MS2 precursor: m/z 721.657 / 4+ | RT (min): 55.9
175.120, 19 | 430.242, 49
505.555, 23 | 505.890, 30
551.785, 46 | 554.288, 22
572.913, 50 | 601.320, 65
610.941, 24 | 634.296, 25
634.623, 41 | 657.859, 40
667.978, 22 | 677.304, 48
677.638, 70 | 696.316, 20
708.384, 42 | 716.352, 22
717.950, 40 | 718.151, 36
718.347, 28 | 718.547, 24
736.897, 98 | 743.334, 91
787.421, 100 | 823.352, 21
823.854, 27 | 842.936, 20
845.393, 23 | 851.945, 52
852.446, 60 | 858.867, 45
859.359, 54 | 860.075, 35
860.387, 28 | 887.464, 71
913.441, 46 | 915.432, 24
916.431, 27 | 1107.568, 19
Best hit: EVLVAEKIPLELLTEVPQMALTSGFR
Assignment confidence: 60%
Neutral mass: 2882.599 Da
Ions assigned: 175.120 y1, 554.288 y10 2+, 887.464 y16-H2O 2+, 1107.568 y10

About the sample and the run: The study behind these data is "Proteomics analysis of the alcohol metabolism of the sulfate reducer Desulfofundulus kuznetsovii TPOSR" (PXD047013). The specimen is from Desulfofundulus sp. TPOSR. Conditions of this sample: strain: TPOSR (DSM 110707); genome: GCF_011393055.1; material: cells; treatment: lactate (20 mM) as electron donor; time: mid-exponential phase. Enzyme: trypsin. The measurements used Orbitrap Exploris 480 as the mass spectrometer and HCD for fragmentation.